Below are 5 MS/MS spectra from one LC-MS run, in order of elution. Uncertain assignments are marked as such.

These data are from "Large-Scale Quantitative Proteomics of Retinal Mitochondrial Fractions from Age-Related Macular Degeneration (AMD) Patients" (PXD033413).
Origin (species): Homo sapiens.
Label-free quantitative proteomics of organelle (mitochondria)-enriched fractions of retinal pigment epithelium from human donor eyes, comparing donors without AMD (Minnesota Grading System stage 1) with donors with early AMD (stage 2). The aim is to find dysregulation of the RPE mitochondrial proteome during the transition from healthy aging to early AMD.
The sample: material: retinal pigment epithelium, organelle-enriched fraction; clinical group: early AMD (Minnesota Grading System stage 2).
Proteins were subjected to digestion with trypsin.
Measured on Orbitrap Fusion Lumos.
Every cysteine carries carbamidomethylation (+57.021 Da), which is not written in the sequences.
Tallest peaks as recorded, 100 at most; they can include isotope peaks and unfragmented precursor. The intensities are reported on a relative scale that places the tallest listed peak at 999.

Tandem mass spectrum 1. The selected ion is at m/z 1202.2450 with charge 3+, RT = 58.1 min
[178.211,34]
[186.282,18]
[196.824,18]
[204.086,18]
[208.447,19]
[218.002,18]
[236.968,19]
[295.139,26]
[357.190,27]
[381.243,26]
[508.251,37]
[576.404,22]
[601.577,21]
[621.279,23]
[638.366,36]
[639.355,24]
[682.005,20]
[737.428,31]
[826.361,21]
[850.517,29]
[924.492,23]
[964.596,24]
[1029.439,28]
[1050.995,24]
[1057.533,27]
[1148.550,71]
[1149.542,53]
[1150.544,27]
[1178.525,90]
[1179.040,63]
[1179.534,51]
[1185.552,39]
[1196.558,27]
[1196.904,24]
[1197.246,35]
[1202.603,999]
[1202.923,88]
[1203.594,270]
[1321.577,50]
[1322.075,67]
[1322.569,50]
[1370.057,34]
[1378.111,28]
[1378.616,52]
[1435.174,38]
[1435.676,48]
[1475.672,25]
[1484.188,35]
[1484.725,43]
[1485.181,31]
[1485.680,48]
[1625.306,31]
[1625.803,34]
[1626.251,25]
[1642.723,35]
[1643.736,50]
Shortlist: {"KNNPAIVIIGNN[+0.9840]GQIHYDHQNDGASQALASCQR": "highly likely"}
Chemical formula: C150H238N50O52S; Calculated mass: 3603.7237 Da; Bond coverage: 11 of 32; Protein's organism: Homo sapiens; Residues whose order the peaks leave open: K1-N3, P4-I6, G10-N12, G13-I15, H16-Y17, H19-D22, G23-L28, A29-R33
Peak identities: b3 = 357.19, b5-NH3 = 508.25, y5 = 621.28, b6 = 638.37, b7 = 737.43, b8 = 850.52, b17^2 = 924.49, y18^2 = 1029.44, y11 = 1148.55, y21^2 = 1178.53, prec-NH3^3 = 1196.56, y24^2 = 1321.58, y24^2+i = 1322.08, y24^2+2i = 1322.57, y25^2 = 1378.11, y25^2+i = 1378.62, y27-NH3^2 = 1475.67, y27^2 = 1484.19, y15 = 1642.72, y15+i = 1643.74

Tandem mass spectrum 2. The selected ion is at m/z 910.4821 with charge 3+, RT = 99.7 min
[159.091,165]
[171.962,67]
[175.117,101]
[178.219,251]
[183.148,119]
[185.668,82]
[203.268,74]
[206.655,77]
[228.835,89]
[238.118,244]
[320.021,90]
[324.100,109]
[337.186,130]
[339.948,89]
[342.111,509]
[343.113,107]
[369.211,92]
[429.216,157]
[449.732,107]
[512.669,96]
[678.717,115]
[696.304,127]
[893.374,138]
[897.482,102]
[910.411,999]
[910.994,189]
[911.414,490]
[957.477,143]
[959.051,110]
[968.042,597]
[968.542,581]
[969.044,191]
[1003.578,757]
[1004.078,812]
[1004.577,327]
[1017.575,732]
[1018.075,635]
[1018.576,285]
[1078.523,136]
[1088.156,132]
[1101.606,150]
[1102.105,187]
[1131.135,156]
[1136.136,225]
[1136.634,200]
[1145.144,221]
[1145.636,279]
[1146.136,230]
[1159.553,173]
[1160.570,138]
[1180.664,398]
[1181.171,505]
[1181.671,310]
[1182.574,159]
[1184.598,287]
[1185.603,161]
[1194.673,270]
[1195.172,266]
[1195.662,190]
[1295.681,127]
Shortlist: {"ESLSGQAVRRPLVASVGLNVPASVCY": "about even"}
Peak identities: y2-H2O = 324.10, y2 = 342.11, y2+i = 343.11, y6 = 696.30, b19^2 = 968.04, b19^2+i = 968.54, b19^2+2i = 969.04, b20^2 = 1017.58, b20^2+i = 1018.08, b20^2+2i = 1018.58, b23-H2O^2 = 1136.14, b23-H2O^2+i = 1136.63, b23^2 = 1145.14, b23^2+i = 1145.64, b23^2+2i = 1146.14, b24^2 = 1194.67, b24^2+i = 1195.17

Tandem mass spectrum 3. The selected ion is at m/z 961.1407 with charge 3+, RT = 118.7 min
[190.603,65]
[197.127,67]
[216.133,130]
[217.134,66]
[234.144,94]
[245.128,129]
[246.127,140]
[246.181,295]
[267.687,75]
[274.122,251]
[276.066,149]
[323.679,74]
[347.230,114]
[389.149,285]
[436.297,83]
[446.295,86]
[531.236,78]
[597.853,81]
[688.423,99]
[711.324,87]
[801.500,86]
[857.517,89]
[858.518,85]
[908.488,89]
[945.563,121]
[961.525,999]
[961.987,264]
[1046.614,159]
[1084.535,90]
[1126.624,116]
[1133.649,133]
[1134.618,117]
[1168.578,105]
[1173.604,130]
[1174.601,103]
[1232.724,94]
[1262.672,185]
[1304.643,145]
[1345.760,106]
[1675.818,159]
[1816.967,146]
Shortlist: {"ICDFEN[+0.9840]ASKPQSIQESTGSIIEVLSK": "highly likely", "ICDFENASKPQ[+0.9840]SIQESTGSIIEVLSK": "less likely"}
The doubt is over which residue is modified.
Chemical formula: C123H201N31O46S; Calculated mass: 2880.4063 Da; Bond coverage: 13 of 25; Protein's organism: Homo sapiens; Residues whose order the peaks leave open: I1-C2, E5-K9, P10-Q14, G18-S19, I21-E22, S25-K26
Peak identities, taking the likeliest candidate: y2-H2O = 216.13, y2 = 234.14, a2 = 246.13, b2 = 274.12, CD internal = 276.07, y3 = 347.23, b3 = 389.15, y4 = 446.30, y6 = 688.42, y7 = 801.50, y17^2 = 908.49, y9 = 945.56, y10 = 1046.61, y11 = 1133.65, y22^2 = 1173.60, y12 = 1262.67, y24^2 = 1304.64

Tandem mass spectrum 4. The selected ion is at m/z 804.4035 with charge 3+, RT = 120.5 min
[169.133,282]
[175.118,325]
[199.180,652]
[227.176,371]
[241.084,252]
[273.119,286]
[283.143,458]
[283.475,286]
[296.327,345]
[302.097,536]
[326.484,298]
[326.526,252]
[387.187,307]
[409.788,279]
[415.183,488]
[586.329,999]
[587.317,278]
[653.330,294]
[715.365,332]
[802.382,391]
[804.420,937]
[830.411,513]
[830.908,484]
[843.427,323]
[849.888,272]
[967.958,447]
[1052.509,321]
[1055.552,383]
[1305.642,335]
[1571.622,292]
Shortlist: {"LLSYFQGPEAGPVHLFTTYDR": "highly likely"}
Chemical formula: C113H163N27O32; Calculated mass: 2410.1957 Da; Bond coverage: 7 of 20; Protein's organism: Homo sapiens; Termini: one end was not made by the enzyme; Residues whose order the peaks leave open: S3-Y4, F5-Q6, G7-A10, G11-V13, H14-L15, F16-D20
Peak identities: y1 = 175.12, a2 = 199.18, b2 = 227.18, y2-NH3 = 273.12, y11^2 = 653.33, y6 = 802.38, y15^2 = 830.41, y15^2+i = 830.91, y17^2 = 967.96, y8 = 1052.51, y11 = 1305.64

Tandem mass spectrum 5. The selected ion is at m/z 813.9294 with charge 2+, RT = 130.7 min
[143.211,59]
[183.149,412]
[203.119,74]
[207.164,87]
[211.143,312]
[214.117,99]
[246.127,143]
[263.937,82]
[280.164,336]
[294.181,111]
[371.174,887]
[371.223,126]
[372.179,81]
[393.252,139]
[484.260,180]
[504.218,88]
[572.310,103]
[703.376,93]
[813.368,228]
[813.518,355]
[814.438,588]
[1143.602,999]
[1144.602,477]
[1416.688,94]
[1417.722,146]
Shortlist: {"PLCIPELTWEQLK": "highly likely"}
Chemical formula: C75H119N17O21S; Calculated mass: 1625.8487 Da; Bond coverage: 4 of 12; Protein's organism: Homo sapiens; Termini: one end was not made by the enzyme; Residues whose order the peaks leave open: P1-L2, P5-T8, W9-K13
Peak identities: a2 = 183.15, b2 = 211.14, b3 = 371.17, b3+i = 372.18, b4 = 484.26, y9^2 = 572.31, y5 = 703.38, y9 = 1143.60, y9+i = 1144.60